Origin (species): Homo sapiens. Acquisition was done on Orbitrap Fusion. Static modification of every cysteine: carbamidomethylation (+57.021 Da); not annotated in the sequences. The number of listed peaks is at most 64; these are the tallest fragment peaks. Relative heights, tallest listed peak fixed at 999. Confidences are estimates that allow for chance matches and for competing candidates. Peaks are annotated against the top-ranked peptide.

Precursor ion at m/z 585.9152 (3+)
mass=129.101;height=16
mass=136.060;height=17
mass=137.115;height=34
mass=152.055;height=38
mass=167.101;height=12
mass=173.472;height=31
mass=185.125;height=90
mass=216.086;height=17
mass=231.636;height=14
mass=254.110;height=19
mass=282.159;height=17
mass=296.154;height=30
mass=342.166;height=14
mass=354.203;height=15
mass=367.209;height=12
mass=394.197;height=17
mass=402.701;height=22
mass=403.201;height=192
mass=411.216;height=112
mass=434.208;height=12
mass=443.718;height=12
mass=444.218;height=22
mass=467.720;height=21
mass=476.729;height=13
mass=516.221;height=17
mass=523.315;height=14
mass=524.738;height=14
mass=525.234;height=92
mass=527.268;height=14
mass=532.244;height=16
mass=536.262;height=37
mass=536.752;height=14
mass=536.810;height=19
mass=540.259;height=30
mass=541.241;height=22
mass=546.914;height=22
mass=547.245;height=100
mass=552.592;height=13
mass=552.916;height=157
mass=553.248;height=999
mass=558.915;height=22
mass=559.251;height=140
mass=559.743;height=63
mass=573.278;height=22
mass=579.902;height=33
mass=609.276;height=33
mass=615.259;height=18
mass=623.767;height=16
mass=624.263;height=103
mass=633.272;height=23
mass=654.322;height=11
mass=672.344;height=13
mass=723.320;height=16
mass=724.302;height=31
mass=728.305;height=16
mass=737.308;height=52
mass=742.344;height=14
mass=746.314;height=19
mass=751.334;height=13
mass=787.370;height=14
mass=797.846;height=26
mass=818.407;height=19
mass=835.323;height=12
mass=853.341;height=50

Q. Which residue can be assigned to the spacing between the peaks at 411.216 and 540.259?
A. Spacing 129.043 -> glutamate (E), residue mass 129.043.

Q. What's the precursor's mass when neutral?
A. Taking the proton mass 1.00728 off the m/z and then multiplying by 3 gives 1754.724 Da.

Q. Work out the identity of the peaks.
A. {"y1": 185.125, "b3++": 231.636, "b2": 296.154, "b6++": 403.201, "y3": 411.216, "b7++": 467.720, "b8++": 525.234, "y4": 540.259, "precursor-H3PO4+++": 553.248, "b9-H3PO4++": 559.743, "precursor-H2O+++": 579.902, "y5-H3PO4": 609.276, "b10-H3PO4++": 624.263, "y6-H3PO4": 724.302, "b12-H3PO4++": 737.308, "y12-H3PO4++": 746.314, "y7-H3PO4": 853.341}

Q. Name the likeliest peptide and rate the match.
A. R[Label:13C(6)15N(4)]ER[Label:13C(6)15N(4)]EVDEDS[Phospho]EPER[Label:13C(6)15N(4)] - confident